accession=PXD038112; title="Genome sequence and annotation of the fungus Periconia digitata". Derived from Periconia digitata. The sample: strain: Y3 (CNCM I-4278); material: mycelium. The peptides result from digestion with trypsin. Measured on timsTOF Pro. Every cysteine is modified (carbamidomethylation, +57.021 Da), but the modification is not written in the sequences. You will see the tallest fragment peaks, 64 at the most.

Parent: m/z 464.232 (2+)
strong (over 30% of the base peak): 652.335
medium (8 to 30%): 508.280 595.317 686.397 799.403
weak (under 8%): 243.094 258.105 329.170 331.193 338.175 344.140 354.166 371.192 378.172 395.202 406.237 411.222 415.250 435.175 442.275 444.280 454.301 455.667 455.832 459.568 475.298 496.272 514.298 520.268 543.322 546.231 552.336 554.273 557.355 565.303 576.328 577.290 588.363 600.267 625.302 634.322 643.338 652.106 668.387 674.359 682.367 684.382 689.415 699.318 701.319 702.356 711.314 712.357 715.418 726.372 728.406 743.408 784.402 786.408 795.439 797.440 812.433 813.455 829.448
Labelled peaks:
338.175,y2 +YR
395.202,y3 +G
508.280,y4 +I
595.317,y5 +S
652.335,y6 +G
799.403,y7 +F
378.172,y3-NH3
634.322,y6-H2O
Ranking: {"GAFGSIGYR": "almost certain"}
Modified residues: none
Monoisotopic mass: 926.4610 Da
Bonds covered: 6 of 8
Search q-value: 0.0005
Measured neutral mass: 926.449 Da
Stretches of unproven order: G1-A2, Y8-R9